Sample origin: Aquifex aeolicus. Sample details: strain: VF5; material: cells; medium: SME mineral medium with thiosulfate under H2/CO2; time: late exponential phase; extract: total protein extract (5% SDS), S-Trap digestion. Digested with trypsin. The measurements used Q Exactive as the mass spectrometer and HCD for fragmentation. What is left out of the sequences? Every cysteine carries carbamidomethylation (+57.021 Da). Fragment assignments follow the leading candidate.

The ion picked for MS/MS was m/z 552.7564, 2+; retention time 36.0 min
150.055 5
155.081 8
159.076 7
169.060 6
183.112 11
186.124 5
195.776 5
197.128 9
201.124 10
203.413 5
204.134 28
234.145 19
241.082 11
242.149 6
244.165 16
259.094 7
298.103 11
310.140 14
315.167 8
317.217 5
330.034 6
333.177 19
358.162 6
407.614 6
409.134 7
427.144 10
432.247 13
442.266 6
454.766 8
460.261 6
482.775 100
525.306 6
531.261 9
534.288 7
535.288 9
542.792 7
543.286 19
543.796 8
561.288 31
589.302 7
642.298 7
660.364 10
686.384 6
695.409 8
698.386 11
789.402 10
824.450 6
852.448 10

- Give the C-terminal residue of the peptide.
  K (lysine).

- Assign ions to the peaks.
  {"y2 +GK": 204.134, "y3 +E": 333.177, "y4 +V": 432.247, "y5 +E": 561.288, "y6 +V": 660.364, "y7 +E": 789.402, "y2-H2O": 186.124, "y3-H2O": 315.167, "y5-H2O": 543.286, "b2-H2O": 169.060, "b3-H2O": 298.103, "b4-H2O": 427.144, "a2": 159.076, "internal EEV": 358.162}

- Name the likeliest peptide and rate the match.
    EGEEVEVEGK: 99%